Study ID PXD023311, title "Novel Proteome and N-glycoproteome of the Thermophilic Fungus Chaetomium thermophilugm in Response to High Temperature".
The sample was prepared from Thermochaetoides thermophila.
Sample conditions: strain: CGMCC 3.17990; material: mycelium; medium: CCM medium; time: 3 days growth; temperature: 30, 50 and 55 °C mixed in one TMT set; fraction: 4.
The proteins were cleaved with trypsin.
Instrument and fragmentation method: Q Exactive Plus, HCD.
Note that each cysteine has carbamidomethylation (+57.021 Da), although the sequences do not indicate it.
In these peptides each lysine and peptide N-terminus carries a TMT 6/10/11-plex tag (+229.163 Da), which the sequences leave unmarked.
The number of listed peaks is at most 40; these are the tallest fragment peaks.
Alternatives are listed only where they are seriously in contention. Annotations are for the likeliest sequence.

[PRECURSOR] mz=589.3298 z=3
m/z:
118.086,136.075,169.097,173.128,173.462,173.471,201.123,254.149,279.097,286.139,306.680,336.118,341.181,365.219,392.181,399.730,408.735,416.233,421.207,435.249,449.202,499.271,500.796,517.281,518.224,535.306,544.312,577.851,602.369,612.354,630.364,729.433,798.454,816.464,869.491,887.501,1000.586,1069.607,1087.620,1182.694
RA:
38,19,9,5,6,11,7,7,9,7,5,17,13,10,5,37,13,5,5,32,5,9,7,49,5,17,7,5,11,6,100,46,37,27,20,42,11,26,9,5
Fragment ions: [(118.09, "y1"), (136.08, "imm Y"), (173.13, "internal LS-CO"), (201.12, "internal LS"), (279.10, "internal YD"), (286.14, "internal DGL"), (336.12, "internal YDG"), (392.18, "internal LYD"), (416.23, "b2"), (449.20, "internal LYDG"), (499.27, "b3-H2O"), (517.28, "b3"), (602.37, "a4"), (612.35, "b4-H2O"), (630.36, "b4"), (729.43, "b5"), (798.45, "b6-H2O"), (816.46, "b6"), (869.49, "b7-H2O"), (887.50, "b7"), (1000.59, "b8"), (1069.61, "b9-H2O"), (1087.62, "b9"), (1182.69, "b10-H2O")]
Leading candidate: DATIVSALSLYDGLV, probability 0.99
Explained intensity: 73% | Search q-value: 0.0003 | From protein: Calcium-binding protein NCS-1 (CTHT_0030160, G0S3P8) | Protein positions: 178-192 | Neutral mass: 1764.968 Da | Order taken from the database: D1-A2, L10-L14